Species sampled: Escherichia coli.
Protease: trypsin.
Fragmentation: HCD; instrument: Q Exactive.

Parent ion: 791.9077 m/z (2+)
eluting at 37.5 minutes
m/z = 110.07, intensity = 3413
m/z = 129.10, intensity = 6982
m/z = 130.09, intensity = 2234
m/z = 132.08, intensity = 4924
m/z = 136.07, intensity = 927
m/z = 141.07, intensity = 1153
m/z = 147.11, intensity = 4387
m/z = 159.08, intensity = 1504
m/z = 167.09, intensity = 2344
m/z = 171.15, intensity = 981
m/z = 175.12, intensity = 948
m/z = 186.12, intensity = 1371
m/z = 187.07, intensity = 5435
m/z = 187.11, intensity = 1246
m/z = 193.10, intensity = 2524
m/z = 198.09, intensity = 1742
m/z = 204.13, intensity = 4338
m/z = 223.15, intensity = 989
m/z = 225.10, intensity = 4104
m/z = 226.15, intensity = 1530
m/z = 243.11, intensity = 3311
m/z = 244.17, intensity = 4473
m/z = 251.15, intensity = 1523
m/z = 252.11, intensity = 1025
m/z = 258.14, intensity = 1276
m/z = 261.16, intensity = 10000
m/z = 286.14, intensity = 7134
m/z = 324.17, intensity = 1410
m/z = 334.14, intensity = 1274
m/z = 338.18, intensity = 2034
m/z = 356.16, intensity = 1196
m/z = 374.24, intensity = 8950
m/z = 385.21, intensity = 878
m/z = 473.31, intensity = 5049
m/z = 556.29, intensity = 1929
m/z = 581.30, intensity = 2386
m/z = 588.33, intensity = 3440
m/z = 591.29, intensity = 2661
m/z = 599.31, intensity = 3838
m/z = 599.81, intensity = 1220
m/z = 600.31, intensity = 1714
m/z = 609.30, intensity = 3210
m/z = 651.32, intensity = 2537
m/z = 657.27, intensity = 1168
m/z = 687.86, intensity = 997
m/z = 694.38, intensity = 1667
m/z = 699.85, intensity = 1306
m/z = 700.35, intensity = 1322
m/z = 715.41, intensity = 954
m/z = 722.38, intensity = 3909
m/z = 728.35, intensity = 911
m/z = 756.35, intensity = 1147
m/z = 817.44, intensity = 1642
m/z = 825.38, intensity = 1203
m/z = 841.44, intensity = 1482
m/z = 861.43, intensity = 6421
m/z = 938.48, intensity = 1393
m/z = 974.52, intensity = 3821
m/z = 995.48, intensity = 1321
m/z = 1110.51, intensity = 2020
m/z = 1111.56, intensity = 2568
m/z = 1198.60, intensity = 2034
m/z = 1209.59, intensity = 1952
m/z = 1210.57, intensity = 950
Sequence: GEVVSHIASDN[Deamidated]VLGGK (confidence 99%)
Molecular formula: C67H111N19O25 | Calculated monoisotopic mass: 1581.7999 Da | Matched intensity: 68% | From protein: Ribose import binding protein RbsB (rbsB, P02925) | Taxon: Escherichia coli | Residues the ladder does not order: G1-E2, A8-D10
Peak assignments:
m/z 110.07: immonium H
m/z 129.10: y1-H2O
m/z 130.09: y1-NH3
m/z 147.11: y1
m/z 159.08: a2
m/z 186.12: y2-H2O
m/z 187.07: b2
m/z 187.11: y2-NH3
m/z 204.13: y2
m/z 223.15: internal HI-CO
m/z 225.10: internal SH
m/z 251.15: internal HI
m/z 258.14: a3
m/z 261.16: y3
m/z 286.14: b3
m/z 324.17: internal VSH
m/z 338.18: internal SHI
m/z 374.24: y4
m/z 385.21: b4
m/z 473.31: y5
m/z 556.29: y11++
m/z 581.30: a6
m/z 588.33: y6
m/z 591.29: b6-H2O
m/z 599.81: y12++
m/z 600.31: y12++ isotope
m/z 609.30: b6
m/z 694.38: a7
m/z 722.38: b7
m/z 861.43: y9
m/z 974.52: y10
m/z 995.48: b10
m/z 1110.51: b11
m/z 1198.60: y12